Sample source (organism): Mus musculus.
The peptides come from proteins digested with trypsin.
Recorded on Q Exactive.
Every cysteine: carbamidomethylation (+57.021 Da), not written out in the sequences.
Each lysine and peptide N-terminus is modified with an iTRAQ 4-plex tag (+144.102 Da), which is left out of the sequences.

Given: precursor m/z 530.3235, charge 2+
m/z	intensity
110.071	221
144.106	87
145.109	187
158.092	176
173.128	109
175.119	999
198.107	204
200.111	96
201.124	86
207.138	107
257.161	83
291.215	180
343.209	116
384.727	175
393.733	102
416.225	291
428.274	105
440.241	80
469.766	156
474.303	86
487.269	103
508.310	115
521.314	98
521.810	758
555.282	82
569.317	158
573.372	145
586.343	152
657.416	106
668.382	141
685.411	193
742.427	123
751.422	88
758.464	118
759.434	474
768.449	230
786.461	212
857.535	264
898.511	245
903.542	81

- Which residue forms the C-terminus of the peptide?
  The residue is arginine (R).

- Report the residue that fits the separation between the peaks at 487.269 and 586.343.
  With a residue mass of 99.068, valine (V) matches the gap of 99.074.

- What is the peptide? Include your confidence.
  RGEVVTVR
ID confidence: 99%

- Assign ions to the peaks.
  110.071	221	?
144.106	87	?
145.109	187	whole tag
158.092	176	y1-NH3
173.128	109	internal-VT-CO
175.119	999	y1
198.107	204	?
200.111	96	?
201.124	86	internal-VT
207.138	107	?
257.161	83	y2-NH3
291.215	180	?
343.209	116	b5++
384.727	175	b6-H2O++
393.733	102	b6++
416.225	291	?
428.274	105	?
440.241	80	?
469.766	156	?
474.303	86	y4
487.269	103	b3
508.310	115	?
521.314	98	prec-H2O++
521.810	758	prec-NH3++
555.282	82	?
569.317	158	b4-NH3
573.372	145	y5
586.343	152	b4
657.416	106	a5
668.382	141	b5-NH3
685.411	193	b5
742.427	123	?
751.422	88	?
758.464	118	a6
759.434	474	y7
768.449	230	b6-H2O
786.461	212	b6
857.535	264	?
898.511	245	?
903.542	81	?

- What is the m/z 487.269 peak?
  m/z 487.269 = b3; the first 3 residues (RGE), charge 1+.

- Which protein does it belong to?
  Golgi resident protein GCP60 (Acbd3, Q8BMP6), residues 396 to 403.